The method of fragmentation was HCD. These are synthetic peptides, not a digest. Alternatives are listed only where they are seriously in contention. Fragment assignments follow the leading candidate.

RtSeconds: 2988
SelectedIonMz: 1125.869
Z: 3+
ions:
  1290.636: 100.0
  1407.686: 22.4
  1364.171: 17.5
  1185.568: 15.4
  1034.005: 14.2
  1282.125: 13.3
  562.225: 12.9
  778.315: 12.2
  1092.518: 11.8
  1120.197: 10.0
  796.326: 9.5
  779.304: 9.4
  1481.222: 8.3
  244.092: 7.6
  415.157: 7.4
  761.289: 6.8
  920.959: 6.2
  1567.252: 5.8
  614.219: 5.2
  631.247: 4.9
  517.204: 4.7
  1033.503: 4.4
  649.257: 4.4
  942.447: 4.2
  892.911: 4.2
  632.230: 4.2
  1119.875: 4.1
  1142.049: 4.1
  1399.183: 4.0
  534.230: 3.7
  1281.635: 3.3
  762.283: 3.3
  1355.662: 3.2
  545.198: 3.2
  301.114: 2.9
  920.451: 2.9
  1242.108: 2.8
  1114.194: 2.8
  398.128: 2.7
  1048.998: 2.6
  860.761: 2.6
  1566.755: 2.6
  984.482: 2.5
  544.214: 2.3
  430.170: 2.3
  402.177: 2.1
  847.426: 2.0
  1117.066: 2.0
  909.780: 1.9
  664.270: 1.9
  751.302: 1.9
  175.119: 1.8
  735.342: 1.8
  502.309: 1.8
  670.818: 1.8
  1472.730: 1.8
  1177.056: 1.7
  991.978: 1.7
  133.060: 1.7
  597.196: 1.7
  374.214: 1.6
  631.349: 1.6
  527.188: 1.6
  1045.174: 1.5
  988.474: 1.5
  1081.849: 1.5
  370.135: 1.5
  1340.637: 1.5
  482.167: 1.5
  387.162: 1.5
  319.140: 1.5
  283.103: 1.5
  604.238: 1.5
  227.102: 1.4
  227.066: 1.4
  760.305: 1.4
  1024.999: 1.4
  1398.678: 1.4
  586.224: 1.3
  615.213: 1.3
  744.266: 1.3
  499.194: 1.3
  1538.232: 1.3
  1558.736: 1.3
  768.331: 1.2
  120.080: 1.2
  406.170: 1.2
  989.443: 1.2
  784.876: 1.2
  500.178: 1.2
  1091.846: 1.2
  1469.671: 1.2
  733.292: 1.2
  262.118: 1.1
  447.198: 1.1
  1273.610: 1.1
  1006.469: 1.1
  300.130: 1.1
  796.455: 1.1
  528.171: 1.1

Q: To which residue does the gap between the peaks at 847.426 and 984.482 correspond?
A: Observed difference: 137.056. Matching residue: histidine (H). Residue mass: 137.059.

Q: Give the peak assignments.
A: 120.080 Imm-F; 175.119 y1; 227.066 b2-NH3; 244.092 b2; 262.118 int(NF); 283.103 b3-H2O; 300.130 int(QGN); 301.114 b3; 319.140 int(GNF); 374.214 y3; 387.162 a4; 398.128 b4-NH3; 406.170 int(GNFS); 415.157 b4; 447.198 int(QGNF); 502.309 y4; 534.230 a5; 544.214 b5-H2O; 545.198 b5-NH3; 562.225 b5; 631.247 b6-H2O; 631.349 y5; 632.230 b6-NH3; 649.257 b6; 670.818 y11²⁺; 735.342 y12²⁺; 768.331 a7; 778.315 b7-H2O; 779.304 b7-NH3; 784.876 y13²⁺; 796.326 b7; 847.426 y7; 892.911 y15²⁺; 942.447 y16²⁺; 984.482 y8; 989.443 b9-NH3; 991.978 y17²⁺; 1006.469 b9; 1048.998 y18²⁺; 1092.518 y19²⁺; 1120.197 p-NH3³⁺; 1142.049 y20²⁺; 1177.056 y21-NH3²⁺; 1185.568 y21²⁺; 1242.108 y22²⁺; 1281.635 y23-H2O²⁺; 1282.125 y23-NH3²⁺; 1290.636 y23²⁺; 1340.637 y11; 1355.662 y24-NH3²⁺; 1364.171 y24²⁺; 1398.678 y25-H2O²⁺; 1399.183 y25-NH3²⁺; 1407.686 y25²⁺; 1469.671 y12; 1481.222 y26²⁺; 1538.232 y27²⁺; 1566.755 y28²⁺; 1567.252 y28²⁺ isotope

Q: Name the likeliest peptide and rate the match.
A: DQGNFSFPISVSNVVSEVENQNHSEEKAQR, near certain, 99%

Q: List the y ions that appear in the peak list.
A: y1, y3, y4, y5, y7, y8, y11, y12, y13, y15, y16, y17, y18, y19, y20, y21, y22, y23, y24, y25, y26, y27 and y28.

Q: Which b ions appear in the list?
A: b2, b3, b4, b5, b6, b7 and b9.

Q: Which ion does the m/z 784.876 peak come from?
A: The annotation at m/z 784.876 is y13²⁺, which stands for the last 13 residues (VENQNHSEEKAQR), charge 2+.